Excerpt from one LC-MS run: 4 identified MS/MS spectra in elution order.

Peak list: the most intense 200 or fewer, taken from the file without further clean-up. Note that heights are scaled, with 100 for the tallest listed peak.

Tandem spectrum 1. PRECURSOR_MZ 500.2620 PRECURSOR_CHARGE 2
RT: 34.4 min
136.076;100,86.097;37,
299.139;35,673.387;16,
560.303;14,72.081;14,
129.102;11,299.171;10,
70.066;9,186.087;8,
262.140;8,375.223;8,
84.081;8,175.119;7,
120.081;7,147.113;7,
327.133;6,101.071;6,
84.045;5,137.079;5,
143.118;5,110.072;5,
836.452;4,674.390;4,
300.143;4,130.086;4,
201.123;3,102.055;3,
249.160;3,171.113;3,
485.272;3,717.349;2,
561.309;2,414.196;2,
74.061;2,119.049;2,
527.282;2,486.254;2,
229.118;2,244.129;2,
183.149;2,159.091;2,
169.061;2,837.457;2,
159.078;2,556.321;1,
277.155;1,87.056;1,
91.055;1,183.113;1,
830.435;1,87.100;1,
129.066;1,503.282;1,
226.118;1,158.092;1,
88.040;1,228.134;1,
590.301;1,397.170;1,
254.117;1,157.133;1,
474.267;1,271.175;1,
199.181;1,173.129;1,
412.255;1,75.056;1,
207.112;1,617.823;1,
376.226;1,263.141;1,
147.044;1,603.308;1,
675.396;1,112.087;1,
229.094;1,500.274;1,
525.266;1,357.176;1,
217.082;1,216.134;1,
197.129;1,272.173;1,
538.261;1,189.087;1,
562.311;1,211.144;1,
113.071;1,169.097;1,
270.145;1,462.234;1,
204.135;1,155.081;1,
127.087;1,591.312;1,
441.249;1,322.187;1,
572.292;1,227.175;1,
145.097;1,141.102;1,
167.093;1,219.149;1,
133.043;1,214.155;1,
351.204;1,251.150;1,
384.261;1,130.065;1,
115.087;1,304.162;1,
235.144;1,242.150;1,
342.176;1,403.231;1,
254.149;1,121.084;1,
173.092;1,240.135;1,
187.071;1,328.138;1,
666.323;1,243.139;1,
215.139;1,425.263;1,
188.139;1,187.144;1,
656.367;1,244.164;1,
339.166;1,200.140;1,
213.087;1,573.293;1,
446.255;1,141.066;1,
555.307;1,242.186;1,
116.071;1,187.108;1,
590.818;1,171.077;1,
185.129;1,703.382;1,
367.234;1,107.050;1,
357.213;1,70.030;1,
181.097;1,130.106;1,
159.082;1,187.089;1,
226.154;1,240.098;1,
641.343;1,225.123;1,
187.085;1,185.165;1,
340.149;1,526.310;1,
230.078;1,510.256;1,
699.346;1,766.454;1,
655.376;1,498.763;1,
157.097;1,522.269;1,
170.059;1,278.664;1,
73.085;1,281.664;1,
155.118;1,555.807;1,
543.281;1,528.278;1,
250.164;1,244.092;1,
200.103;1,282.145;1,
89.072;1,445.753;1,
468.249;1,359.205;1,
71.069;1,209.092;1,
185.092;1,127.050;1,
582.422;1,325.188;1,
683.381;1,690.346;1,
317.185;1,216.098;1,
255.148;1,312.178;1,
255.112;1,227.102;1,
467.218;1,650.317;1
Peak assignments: y(1) (147.11) | y(2) (262.14) | y(3) (375.22) | y(4) (503.28) | y(5) (560.30) | y(6) (673.39) | y(7) (836.45) | b(2) (327.13) | y(1)-18 (129.10) | y(1)-17 (130.09) | y(2)-18 (244.13) | y(3)-18 (357.21) | y(4)-18 (485.27) | y(4)-17 (486.25) | y(4)-18^2 (243.14) | y(5)-17 (543.28) | y(6)-18 (655.38) | y(6)-17 (656.37) | a(2) (299.14) | IG-28 internal (143.12) | GQ-28 internal (158.09) | IG internal (171.11) | GQ internal (186.09) | LD-28 internal (201.12) | QL-28 internal (214.16) | LD internal (229.12) | QL internal (242.15) | YI-28 internal (249.16) | YI internal (277.16) | IGQ internal (299.17) | QLD internal (357.18) | IGQL internal (412.26) | GQLD internal (414.20) | YIGQ internal (462.23) | Q-17 immonium (84.05) | K-17 immonium (84.08) | L/I immonium (86.10) | D immonium (88.04) | Q immonium (101.07) | Y immonium (136.08) | L/I immonium M+1 (87.10) | y(1)-18 M+1 (130.11) | Y immonium M+1 (137.08) | GQ internal M+1 (187.09) | YI-28 internal M+1 (250.16) | y(2) M+1 (263.14) | a(2) M+1 (300.14) | b(2) M+1 (328.14) | y(3) M+1 (376.23) | y(5) M+1 (561.31) | y(5) M+2 (562.31) | y(6) M+1 (674.39) | y(6) M+2 (675.40) | y(7) M+1 (837.46)
Leading candidate: YYIGQLDK
Certainty: 0.99

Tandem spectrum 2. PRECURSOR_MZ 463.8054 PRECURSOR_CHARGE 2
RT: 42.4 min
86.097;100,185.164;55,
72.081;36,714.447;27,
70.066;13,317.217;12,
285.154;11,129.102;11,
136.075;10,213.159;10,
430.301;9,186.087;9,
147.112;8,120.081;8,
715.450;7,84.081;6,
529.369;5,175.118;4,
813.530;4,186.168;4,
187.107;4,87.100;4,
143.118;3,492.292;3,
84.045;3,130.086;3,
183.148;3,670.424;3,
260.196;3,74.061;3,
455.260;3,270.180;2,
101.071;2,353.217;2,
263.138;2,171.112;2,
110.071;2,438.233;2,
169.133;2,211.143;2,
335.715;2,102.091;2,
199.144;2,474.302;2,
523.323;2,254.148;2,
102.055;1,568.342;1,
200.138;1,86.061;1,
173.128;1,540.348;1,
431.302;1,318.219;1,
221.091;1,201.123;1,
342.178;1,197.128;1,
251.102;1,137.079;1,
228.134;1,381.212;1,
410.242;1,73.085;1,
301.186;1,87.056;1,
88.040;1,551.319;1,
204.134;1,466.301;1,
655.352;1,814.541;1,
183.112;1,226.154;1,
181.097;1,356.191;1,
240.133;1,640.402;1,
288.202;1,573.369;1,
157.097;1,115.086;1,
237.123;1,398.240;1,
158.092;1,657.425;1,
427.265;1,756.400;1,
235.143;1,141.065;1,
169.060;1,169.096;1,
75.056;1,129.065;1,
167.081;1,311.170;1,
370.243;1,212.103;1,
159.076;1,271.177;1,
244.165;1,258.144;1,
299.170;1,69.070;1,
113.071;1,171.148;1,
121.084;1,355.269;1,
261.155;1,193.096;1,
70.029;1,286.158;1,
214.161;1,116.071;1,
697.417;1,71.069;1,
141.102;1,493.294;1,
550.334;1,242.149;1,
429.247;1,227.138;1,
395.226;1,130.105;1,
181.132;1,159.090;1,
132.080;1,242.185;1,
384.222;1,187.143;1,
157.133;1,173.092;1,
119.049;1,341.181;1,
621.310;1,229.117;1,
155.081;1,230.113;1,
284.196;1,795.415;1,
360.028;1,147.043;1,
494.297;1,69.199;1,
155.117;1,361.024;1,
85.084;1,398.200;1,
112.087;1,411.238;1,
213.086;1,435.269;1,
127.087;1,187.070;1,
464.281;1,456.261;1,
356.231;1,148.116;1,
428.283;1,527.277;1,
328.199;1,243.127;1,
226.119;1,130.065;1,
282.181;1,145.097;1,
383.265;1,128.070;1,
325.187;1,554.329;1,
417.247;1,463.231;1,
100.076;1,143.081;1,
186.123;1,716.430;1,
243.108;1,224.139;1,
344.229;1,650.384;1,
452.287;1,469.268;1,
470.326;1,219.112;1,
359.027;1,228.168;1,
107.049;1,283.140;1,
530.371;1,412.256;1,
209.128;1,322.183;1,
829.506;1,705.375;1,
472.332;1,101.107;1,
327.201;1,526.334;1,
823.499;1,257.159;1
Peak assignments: y(1) (147.11) | y(2) (260.20) | y(3) (317.22) | y(4) (430.30) | y(5) (529.37) | y(6) (657.43) | y(7) (714.45) | b(2) (213.16) | b(3) (270.18) | b(4) (398.24) | y(1)-18 (129.10) | y(1)-17 (130.09) | y(6)-17 (640.40) | y(7)-17 (697.42) | b(4)-17 (381.21) | b(7)-17 (650.38) | a(2) (185.16) | a(3) (242.19) | a(4) (370.24) | VG internal (157.10) | GQ-28 internal (158.09) | GQ internal (186.09) | QV-28 internal (200.14) | QV internal (228.13) | LGL internal (284.20) | VGQ internal (285.15) | VLGL internal (383.27) | VGQV internal (384.22) | V immonium (72.08) | Q-17 immonium (84.05) | K-17 immonium (84.08) | L/I immonium (86.10) | Q immonium (101.07) | K immonium (101.11) | V immonium M+1 (73.09) | K-17 immonium M+1 (85.08) | L/I immonium M+1 (87.10) | y(1)-18 M+1 (130.11) | y(1) M+1 (148.12) | a(2) M+1 (186.17) | b(2) M+1 (214.16) | VGQ internal M+1 (286.16) | y(3) M+1 (318.22) | y(4) M+1 (431.30) | y(5) M+1 (530.37) | y(7) M+1 (715.45)
Leading candidate: LVGQVLGLK
Certainty: 0.99
Looks chimeric with: LGTYGFIR (2+, m/z 463.76): b(2) (171.11) | y(1) (175.12) | y(2) (288.20) | y(3) (435.27) | y(4) (492.29) | y(5) (655.35) | y(6) (756.40)

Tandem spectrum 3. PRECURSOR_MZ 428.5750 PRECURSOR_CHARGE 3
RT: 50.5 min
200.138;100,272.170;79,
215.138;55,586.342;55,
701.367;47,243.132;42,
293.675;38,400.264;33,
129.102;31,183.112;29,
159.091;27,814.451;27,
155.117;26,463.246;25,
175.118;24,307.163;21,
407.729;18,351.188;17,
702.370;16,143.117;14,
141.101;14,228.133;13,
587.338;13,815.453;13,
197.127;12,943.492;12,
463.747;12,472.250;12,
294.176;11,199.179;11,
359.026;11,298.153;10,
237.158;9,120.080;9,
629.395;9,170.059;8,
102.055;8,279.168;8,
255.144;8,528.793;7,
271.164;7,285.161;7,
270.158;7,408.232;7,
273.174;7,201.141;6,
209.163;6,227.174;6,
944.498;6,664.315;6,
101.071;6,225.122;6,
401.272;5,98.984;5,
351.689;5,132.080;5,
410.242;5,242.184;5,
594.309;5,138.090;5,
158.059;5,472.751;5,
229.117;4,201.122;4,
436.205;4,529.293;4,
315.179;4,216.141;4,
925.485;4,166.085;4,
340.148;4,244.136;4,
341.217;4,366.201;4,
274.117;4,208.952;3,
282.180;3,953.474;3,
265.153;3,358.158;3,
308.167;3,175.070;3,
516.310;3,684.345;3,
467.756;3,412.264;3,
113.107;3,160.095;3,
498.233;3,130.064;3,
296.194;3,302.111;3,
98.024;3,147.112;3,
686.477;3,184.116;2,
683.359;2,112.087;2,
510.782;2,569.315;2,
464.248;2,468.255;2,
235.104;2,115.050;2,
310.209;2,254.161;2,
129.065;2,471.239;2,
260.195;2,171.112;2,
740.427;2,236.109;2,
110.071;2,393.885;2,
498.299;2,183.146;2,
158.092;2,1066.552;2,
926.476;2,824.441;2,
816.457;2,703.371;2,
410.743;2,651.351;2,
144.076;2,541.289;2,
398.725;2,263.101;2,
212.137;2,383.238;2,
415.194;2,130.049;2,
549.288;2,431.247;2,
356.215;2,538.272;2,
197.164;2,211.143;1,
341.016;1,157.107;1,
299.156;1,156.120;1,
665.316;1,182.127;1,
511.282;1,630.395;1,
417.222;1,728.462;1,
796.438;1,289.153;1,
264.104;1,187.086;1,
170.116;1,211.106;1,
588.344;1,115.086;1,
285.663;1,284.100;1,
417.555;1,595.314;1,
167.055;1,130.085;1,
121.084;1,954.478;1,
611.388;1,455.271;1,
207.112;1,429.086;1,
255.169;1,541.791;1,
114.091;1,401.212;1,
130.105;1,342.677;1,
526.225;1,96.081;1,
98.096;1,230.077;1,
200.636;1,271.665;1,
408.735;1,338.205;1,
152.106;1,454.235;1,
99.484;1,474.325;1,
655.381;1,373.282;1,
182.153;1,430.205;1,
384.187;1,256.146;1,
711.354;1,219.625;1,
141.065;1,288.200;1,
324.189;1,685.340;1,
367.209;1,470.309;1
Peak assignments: y(1) (175.12) | y(2) (272.17) | y(3) (400.26) | y(3)^2 (200.64) | y(4) (586.34) | y(4)^2 (293.68) | y(5) (701.37) | y(5)^2 (351.19) | y(6) (814.45) | y(6)^2 (407.73) | y(7) (943.49) | y(7)^2 (472.25) | y(8)^2 (528.79) | b(2) (228.13) | b(3) (341.22) | y(1)-18 (157.11) | y(1)-17 (158.09) | y(2)-18 (254.16) | y(2)-17 (255.14) | y(3)-17 (383.24) | y(4)-17 (569.32) | y(4)-17^2 (285.16) | y(5)-18 (683.36) | y(5)-17 (684.35) | y(5)-17^2 (342.68) | y(6)-18 (796.44) | y(6)-18^2 (398.73) | y(7)-18 (925.49) | y(7)-18^2 (463.25) | b(2)-17 (211.11) | b(3)-17 (324.19) | a(2) (200.14) | LL-28 internal (199.18) | ID-28 internal (201.12) | LE-28 internal (215.14) | LE-18 internal (225.12) | LL internal (227.17) | ID internal (229.12) | LE internal (243.13) | DW-28 internal (274.12) | DW internal (302.11) | WK internal (315.18) | LLE-18 internal (338.21) | EID-18 internal (340.15) | LLE internal (356.22) | EID internal (358.16) | IDW internal (415.19) | DWK internal (430.21) | LEID internal (471.24) | E immonium (102.06) | R-17 immonium (112.09) | W immonium (159.09) | W immonium M+1 (160.10) | a(2) M+1 (201.14) | LE-28 internal M+1 (216.14) | LE internal M+1 (244.14) | y(2)-17 M+1 (256.15) | y(2) M+1 (273.17) | y(4)-17^2 M+1 (285.66) | y(4)^2 M+1 (294.18) | y(5)^2 M+1 (351.69) | y(6)^2 M+1 (408.23) | y(6)^2 M+2 (408.74) | y(7)-18^2 M+1 (463.75) | y(7)-18^2 M+2 (464.25) | y(7)^2 M+1 (472.75) | y(8)^2 M+1 (529.29) | y(5) M+1 (702.37) | y(5) M+2 (703.37) | y(6) M+1 (815.45) | y(6) M+2 (816.46) | y(7) M+1 (944.50)
Leading candidate: NLLEIDWKPR
Certainty: 0.99

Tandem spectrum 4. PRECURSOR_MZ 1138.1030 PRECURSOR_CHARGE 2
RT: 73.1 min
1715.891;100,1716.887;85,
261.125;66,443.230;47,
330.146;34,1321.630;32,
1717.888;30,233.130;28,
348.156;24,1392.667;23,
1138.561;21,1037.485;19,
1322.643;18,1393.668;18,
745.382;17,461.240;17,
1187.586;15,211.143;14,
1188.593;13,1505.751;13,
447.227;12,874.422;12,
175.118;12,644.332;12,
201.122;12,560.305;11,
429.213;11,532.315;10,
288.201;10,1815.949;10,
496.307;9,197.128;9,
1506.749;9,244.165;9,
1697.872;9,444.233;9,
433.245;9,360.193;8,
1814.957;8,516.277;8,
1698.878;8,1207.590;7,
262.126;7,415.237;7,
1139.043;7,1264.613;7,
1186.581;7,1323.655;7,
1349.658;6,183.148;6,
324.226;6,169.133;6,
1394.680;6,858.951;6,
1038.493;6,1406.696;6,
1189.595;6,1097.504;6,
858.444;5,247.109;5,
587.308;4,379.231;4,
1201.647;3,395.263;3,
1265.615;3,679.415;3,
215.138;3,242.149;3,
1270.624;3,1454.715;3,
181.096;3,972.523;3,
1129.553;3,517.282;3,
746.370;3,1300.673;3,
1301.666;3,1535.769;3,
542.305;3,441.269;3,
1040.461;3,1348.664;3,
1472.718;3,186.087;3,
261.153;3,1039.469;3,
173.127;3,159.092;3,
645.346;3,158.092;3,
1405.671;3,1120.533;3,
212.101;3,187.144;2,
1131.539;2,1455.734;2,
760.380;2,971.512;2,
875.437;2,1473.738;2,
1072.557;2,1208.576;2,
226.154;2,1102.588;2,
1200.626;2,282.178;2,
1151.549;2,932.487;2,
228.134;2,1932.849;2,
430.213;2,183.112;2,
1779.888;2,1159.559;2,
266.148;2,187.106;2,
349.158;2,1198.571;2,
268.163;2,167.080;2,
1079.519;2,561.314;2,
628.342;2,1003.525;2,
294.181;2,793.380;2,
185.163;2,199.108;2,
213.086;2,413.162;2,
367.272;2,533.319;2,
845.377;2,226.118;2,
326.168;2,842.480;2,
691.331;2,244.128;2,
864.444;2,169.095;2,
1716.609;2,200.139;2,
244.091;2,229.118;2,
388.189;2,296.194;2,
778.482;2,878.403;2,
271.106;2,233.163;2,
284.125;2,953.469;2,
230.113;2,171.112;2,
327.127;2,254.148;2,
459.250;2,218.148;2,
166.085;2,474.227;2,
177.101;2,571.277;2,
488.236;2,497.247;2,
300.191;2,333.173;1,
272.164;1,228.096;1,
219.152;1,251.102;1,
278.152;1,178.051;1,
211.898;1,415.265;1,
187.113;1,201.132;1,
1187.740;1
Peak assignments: y(2) (244.17) | y(5) (459.25) | y(6) (516.28) | y(7) (587.31) | y(8) (644.33) | y(9) (745.38) | y(10) (874.42) | y(11) (1037.49) | y(13) (1207.59) | y(14) (1264.61) | y(15) (1321.63) | y(16) (1392.67) | y(17) (1505.75) | y(19) (1715.89) | y(19)^2 (858.44) | y(20) (1814.96) | b(2) (261.13) | b(3) (348.16) | b(4) (461.24) | b(5) (560.31) | y(2)-18 (226.15) | y(19)-18 (1697.87) | b(2)-64 (197.13) | b(3)-18 (330.15) | b(4)-18 (443.23) | b(5)-64 (496.31) | a(2) (233.13) | a(4) (433.25) | a(5) (532.32) | AP internal (169.10) | GL internal (171.11) | LS-28 internal (173.13) | LS-18 internal (183.11) | PL-28 internal (183.15) | AGG internal (186.09) | LS internal (201.12) | PL internal (211.14) | TGA-18 internal (212.10) | GGL internal (228.13) | TGA internal (230.11) | LAG internal (242.15) | SIV-18 internal (282.18) | SIV internal (300.19) | PLL internal (324.23) | PLLA internal (395.26) | b(2) M+1 (262.13) | b(3) M+1 (349.16) | b(4)-18 M+1 (444.23) | y(6) M+1 (517.28) | a(5) M+1 (533.32) | y(19)^2 M+1 (858.95) | y(11) M+1 (1038.49) | y(14) M+1 (1265.62) | y(15) M+1 (1322.64) | y(15) M+2 (1323.66) | y(16) M+1 (1393.67) | y(16) M+2 (1394.68) | y(17) M+1 (1506.75) | y(19)-18 M+1 (1698.88) | y(19) M+1 (1716.89) | y(19) M+2 (1717.89) | y(20) M+1 (1815.95)
Leading candidate: M[Oxidation]LSIVPLLAGGGLYETGAGGSAPK
Certainty: 0.99

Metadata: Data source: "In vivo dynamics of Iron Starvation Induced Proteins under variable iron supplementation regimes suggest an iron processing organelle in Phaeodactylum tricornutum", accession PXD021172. Origin (species): Phaeodactylum tricornutum. Sample details: material: cells. Enzyme: trypsin. Instrument = Q Exactive Plus.